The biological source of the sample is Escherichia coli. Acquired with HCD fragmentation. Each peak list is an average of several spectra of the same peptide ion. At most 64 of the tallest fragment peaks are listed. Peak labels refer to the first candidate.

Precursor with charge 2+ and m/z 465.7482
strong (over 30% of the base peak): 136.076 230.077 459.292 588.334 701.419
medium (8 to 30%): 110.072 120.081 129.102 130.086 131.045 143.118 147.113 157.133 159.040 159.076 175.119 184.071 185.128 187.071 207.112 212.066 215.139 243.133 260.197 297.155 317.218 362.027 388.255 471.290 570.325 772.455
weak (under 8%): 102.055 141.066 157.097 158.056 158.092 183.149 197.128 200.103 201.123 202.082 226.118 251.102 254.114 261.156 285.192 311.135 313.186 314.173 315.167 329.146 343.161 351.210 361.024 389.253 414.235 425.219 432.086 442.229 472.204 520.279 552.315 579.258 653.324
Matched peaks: 147.113 y1 +K; 260.197 y2 +L; 317.218 y3 +G; 388.255 y4 +A; 459.292 y5 +A; 588.334 y6 +E; 701.419 y7 +L; 351.210 y7^2; 772.455 y8 +A; 159.040 b1 +(+43.01)-D; 230.077 b2 +A; 343.161 b3 +L; 472.204 b4 +E; 129.102 y1-H2O; 130.086 y1-NH3; 570.325 y6-H2O; 212.066 b2-H2O; 131.045 a1; 202.082 a2; 315.167 a3; 157.133 internal AL-CO; 185.128 internal AL; 200.103 internal AAG; 215.139 internal LE-CO; 243.133 internal LE; 313.186 internal AAGL; 314.173 internal ALE; 329.146 internal EAAG; 102.055 Imm-E; 389.253 y4 13C
Top hit: (+43.01)-DALEAAGLK
Assignment confidence: 0.99
PTMs: carbamylation on the N-terminus | Species: Escherichia coli | Stretches of unproven order: none